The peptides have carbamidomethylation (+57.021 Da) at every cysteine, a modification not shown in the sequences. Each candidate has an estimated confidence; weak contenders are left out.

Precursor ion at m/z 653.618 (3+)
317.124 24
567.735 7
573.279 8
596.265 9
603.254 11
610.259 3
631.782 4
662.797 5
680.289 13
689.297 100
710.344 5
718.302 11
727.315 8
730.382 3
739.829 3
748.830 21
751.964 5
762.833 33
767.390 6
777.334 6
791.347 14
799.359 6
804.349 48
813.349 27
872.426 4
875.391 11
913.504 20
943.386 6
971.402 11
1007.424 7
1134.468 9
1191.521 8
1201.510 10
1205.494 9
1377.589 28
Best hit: TAAYGHFGRDDADFTWE
Confidence: favoured, 80%
Fragment ions:
b(11)(2+)	596.265
b(12)(2+)	631.782
b(13)-H2O(2+)	680.289
b(13)(2+)	689.297
b(14)(2+)	762.833
b(15)-H2O(2+)	804.349
b(15)(2+)	813.349
b(11)	1191.521
b(13)	1377.589

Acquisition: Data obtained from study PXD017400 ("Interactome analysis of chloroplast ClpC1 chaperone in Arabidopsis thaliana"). The sample was obtained from Arabidopsis thaliana. Sample conditions: material: rosette leaf, StrepTactin affinity eluate. Cleavage enzyme: trypsin. Spectrometer: Q Exactive.